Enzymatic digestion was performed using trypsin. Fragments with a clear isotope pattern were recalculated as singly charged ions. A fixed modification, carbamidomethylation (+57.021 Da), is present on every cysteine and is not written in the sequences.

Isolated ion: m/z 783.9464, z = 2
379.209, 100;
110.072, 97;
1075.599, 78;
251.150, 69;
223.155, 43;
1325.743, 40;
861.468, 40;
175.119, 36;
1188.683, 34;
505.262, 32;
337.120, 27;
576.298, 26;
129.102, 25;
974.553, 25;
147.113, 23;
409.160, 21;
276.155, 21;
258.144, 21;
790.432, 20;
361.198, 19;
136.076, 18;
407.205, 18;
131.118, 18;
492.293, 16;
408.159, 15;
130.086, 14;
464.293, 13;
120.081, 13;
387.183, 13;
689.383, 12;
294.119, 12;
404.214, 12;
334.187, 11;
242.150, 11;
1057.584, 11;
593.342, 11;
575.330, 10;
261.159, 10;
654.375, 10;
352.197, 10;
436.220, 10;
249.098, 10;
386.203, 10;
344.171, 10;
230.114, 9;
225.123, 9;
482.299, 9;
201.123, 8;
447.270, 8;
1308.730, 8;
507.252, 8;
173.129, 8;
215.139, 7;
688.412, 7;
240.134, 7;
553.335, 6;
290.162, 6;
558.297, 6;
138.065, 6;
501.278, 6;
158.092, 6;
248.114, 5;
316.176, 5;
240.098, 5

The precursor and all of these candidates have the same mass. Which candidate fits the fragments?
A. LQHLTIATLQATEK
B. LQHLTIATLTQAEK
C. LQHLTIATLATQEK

Candidate C: LQHLTIATLATQEK.

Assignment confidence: near certain
Ion assignments: b3 at 379.209; imm. H at 110.072; y10 at 1075.599; HL internal at 251.150; HL-CO internal at 223.155; y12 at 1325.743; y8 at 861.468; y11 at 1188.683; y4 at 505.262; y5 at 576.298; y1-H2O at 129.102; y9 at 974.553; y1 at 147.113; y2 at 276.155; y2-H2O at 258.144; y7 at 790.432; b3-H2O at 361.198; b4 at 492.293; y1-NH3 at 130.086; y6 at 689.383; y3 at 404.214; HLT-H2O internal at 334.187; b2 at 242.150; y10-H2O at 1057.584; b5 at 593.342; b5-H2O at 575.330; y12-H2O++ at 654.375; HLT internal at 352.197; y3-H2O at 386.203; TQ internal at 230.114; b2-NH3 at 225.123; LT internal at 215.139; b6-H2O at 688.412